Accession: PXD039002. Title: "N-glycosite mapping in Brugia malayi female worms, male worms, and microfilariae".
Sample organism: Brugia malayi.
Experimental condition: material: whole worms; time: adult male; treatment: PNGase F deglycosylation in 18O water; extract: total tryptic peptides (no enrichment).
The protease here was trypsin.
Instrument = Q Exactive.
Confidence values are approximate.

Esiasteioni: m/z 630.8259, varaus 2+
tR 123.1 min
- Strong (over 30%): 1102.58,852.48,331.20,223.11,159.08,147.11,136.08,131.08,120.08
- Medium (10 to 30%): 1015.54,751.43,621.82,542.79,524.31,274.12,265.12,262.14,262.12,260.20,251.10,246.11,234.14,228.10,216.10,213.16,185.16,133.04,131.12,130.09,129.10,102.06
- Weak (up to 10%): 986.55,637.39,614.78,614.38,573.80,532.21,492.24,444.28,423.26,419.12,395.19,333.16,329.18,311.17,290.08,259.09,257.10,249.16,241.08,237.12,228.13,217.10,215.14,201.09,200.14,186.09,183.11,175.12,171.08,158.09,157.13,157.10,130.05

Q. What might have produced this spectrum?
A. {"SASYTNLTYIK": "secure, 99%"}

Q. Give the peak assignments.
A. 129.10 is y(1)-H2O+ | 130.09 is y(1)-NH3+ | 131.08 is a(2)+ | 136.08 is imm. Y | 147.11 is y(1)+ | 159.08 is b(2)+ | 200.14 is int(NL-CO) | 215.14 is int(LT) | 216.10 is int(TN) | 223.11 is int(SY-CO) | 228.10 is b(3)-H2O+ | 228.13 is int(NL) | 237.12 is int(YT-CO) | 246.11 is b(3)+ | 251.10 is int(SY) | 260.20 is y(2)+ | 265.12 is int(YT) | 311.17 is int(TNL-H2O) | 329.18 is int(TNL) | 423.26 is y(3)+ | 524.31 is y(4)+ | 542.79 is y(9)-H2O++ | 621.82 is precursor-H2O++ | 637.39 is y(5)+ | 751.43 is y(6)+ | 852.48 is y(7)+ | 1015.54 is y(8)+ | 1102.58 is y(9)+
Likely interfering peptide: IC(+57.02)EEIAVIPSK/2 at m/z 629.84, with 234.14 is y(2)+ | 274.12 is b(2)+ | 331.20 is y(3)+ | 444.28 is y(4)+ | 532.21 is b(4)+ | 614.38 is y(6)+